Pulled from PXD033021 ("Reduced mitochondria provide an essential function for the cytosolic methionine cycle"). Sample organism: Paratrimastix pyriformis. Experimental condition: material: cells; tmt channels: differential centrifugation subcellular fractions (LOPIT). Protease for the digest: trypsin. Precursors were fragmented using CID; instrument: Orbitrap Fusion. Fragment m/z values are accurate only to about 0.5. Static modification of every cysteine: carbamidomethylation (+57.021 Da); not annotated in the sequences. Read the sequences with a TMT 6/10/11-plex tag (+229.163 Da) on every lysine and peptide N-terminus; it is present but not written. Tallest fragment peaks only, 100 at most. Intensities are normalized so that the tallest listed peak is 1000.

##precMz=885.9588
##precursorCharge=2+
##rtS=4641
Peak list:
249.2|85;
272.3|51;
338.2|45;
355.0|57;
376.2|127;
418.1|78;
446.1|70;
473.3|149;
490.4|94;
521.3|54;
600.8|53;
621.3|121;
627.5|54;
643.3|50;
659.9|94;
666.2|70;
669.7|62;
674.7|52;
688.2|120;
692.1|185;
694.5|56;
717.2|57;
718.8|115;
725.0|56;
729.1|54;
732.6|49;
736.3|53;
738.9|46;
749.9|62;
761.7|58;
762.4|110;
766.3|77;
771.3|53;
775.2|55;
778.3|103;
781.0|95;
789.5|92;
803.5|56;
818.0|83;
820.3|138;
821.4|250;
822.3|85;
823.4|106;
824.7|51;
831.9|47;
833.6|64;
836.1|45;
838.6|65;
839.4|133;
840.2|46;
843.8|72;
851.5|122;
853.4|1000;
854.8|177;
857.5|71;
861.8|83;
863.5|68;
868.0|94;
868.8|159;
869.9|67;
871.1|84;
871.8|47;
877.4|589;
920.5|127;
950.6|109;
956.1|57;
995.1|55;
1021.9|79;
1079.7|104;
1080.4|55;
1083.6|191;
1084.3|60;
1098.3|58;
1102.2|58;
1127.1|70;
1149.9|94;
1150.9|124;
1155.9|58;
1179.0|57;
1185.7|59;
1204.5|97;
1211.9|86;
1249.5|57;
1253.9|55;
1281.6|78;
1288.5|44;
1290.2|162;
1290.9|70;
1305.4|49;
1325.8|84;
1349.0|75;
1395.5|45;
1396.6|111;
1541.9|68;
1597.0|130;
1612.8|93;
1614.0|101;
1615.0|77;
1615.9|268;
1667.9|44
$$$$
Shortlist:
#1 SENQYVEAMNK [99%]
PTMs: only the fixed ones | Formula: C70[13C]8H125N17[15N]2O25S | Monoisotopic mass: 1769.9024 Da | Precursor error: +0.4 ppm | Matched intensity: 28% | Bond coverage: 9 of 10 | Protein match: PUB domain-containing protein (PAPYR_6778, A0ABQ8UED5) | Taxon: Paratrimastix pyriformis
Peak identities: 376.2 -> y1, 446.1 -> b2, 473.3 -> y2-NH3, 490.4 -> y2, 621.3 -> y3, 688.2 -> b4, 803.5 -> y5-H2O, 821.4 -> y5, 822.3 -> y5 M+1, 823.4 -> a5, 833.6 -> b5-H2O, 851.5 -> b5, 877.4 -> precursor-H2O 2+, 920.5 -> y6, 950.6 -> b6, 1079.7 -> b7, 1083.6 -> y7, 1211.9 -> y8, 1281.6 -> b9, 1325.8 -> y9, 1395.5 -> b10